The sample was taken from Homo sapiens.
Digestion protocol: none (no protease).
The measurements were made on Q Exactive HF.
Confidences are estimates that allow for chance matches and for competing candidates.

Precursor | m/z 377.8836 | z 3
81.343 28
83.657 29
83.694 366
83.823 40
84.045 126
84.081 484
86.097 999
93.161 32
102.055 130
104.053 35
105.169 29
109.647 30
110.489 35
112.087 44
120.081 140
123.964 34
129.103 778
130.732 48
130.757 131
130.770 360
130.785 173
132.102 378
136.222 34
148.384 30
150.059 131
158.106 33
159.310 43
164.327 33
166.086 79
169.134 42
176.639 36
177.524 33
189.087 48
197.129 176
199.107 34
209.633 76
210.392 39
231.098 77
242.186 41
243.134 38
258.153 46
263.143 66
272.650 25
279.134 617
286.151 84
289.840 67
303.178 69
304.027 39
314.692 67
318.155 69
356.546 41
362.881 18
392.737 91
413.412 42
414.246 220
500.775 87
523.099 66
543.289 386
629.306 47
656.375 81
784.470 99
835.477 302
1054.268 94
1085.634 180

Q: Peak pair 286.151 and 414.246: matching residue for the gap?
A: The two peaks differ by 128.095; this matches lysine (K), residue mass 128.095.

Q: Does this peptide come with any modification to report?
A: No, none to report.

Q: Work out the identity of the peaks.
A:
| m/z | ion |
|---|---|
| 132.102 | y1 |
| 286.151 | b2 |
| 414.246 | b3 |
| 543.289 | b4 |
| 656.375 | b5 |
| 784.470 | b6 |
| 392.737 | b6++ |
| 500.775 | b8++ |
| 243.134 | y2-H2O |
| 263.143 | b4-H2O++ |
| 258.153 | a2 |
| 84.045 | imm E-H2O |
| 84.081 | imm K-NH3 |
| 86.097 | imm L/I |
| 102.055 | imm E |
| 112.087 | imm R-NH3 |

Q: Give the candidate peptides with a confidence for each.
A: REKEIKSEL
P(correct): 99%

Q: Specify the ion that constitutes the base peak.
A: m/z 86.097, ion imm L/I, the immonium ion of leucine or isoleucine.

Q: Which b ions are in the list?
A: b2, b3, b4, b5, b6 and b8.

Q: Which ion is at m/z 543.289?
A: m/z 543.289 is identified as b4, representing the first 4 residues (REKE), charge 1+.